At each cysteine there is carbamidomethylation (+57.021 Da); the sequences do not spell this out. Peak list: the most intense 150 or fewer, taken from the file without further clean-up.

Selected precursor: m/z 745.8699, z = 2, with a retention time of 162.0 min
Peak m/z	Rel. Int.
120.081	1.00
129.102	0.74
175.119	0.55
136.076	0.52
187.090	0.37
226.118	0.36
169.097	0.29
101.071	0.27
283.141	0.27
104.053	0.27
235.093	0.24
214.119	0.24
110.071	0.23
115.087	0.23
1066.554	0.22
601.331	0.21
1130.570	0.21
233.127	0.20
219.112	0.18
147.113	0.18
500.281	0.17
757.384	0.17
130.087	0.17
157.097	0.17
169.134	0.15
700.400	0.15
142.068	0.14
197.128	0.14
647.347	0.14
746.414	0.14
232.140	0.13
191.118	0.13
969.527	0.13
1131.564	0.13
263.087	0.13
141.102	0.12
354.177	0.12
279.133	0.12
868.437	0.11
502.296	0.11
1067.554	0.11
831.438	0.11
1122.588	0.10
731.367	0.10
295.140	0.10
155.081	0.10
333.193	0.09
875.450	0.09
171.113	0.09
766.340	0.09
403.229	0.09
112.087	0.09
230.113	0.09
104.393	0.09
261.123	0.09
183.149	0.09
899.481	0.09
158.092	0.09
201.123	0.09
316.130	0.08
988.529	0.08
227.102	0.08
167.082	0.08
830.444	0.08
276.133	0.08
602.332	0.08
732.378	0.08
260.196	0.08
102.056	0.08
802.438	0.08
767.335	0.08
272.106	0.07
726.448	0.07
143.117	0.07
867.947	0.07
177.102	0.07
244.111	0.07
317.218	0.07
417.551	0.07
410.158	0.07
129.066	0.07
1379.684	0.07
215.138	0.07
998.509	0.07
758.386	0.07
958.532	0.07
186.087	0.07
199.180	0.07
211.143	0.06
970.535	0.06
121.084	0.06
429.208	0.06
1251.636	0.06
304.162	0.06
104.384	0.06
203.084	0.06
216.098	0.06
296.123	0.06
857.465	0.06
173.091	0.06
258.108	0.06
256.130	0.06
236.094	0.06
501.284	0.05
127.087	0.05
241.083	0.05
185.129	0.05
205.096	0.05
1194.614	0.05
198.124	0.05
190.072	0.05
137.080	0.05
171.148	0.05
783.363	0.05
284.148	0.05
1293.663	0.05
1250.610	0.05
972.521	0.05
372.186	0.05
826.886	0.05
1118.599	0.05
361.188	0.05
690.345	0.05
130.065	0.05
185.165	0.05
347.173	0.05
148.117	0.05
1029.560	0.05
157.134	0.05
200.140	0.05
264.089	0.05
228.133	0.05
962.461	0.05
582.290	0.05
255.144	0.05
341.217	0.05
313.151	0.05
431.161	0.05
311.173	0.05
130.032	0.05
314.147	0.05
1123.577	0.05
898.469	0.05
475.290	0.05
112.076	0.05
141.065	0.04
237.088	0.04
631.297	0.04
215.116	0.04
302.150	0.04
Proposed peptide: GVGFPAM(ox)DVPSIER
Confidence: firm
Mods: oxidation on M7; Formula: C65H103N17O21S; Calculated mass: 1489.7235 Da; Precursor mass error: +1.2 ppm; Explained intensity: 27%; Source protein: RNB-like protein (L490_4218, A0ABR4RIZ3); Location: 221-234; Species: Bordetella bronchiseptica; Neutral mass: 1489.725 Da; Order not fixed by the main ion series: G1-V2, P5-A6, M7-D8, P10-I12
Ions assigned: 175.119 is y1+ +R, 304.162 is y2+ +E, 601.331 is y5+ +PSI, 700.400 is y6+ +V, 962.461 is y8+ +M(ox)D, 157.097 is b2+ +GV, 214.119 is b3+ +G, 361.188 is b4+ +F, 158.092 is y1-NH3+, 898.469 is y8-CH4SO+, 1066.554 is y10-CH4SO+, 1123.577 is b12-CH4SO+, 129.102 is a2+, 333.193 is a4+, 302.150 is internal GFP, 431.161 is internal PAM(ox)D, 102.056 is Imm-E, 104.053 is Imm-M, 112.087 is Imm-R-NH3, 120.081 is Imm-F, 121.084 is Imm-F isotope, 602.332 is y5+ isotope, 1067.554 is y10-CH4SO+ isotope

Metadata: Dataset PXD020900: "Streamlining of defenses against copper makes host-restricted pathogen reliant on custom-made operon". Organism: Bordetella bronchiseptica. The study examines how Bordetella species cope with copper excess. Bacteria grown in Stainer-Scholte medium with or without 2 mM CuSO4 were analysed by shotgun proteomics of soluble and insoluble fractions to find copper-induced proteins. The sample: material: cells; medium: Stainer-Scholte medium. Enzyme: trypsin. Acquisition instrument: Q Exactive.